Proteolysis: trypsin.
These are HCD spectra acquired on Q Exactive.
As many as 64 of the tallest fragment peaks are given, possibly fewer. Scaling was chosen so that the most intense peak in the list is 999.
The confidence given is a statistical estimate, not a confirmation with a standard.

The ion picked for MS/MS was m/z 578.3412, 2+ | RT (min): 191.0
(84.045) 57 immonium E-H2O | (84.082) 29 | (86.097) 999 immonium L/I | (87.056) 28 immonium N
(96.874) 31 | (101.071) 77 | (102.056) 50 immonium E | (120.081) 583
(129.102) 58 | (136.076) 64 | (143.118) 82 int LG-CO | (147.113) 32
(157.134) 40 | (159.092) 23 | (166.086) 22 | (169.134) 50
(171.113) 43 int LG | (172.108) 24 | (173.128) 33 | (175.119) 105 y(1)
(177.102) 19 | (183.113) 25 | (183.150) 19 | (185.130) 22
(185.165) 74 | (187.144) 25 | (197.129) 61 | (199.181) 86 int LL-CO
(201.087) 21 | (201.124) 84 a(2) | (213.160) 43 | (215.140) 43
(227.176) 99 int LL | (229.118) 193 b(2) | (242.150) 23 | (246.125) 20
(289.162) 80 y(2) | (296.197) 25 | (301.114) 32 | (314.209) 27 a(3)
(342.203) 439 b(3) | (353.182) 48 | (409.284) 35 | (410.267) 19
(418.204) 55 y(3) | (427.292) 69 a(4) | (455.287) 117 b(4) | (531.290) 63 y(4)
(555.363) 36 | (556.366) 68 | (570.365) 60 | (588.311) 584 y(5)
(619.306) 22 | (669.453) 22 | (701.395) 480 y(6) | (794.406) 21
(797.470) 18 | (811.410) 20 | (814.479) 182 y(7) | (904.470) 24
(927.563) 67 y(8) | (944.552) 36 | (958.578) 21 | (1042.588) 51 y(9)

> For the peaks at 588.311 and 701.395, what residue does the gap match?
A gap of 113.084 fits leucine or isoleucine (L/I), residue mass 113.084.

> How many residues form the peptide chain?
Residue count: 10.

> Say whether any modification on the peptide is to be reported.
No, none.

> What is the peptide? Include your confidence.
LDLLLGLENR (prob. 0.99)

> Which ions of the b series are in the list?
b2, b3 and b4.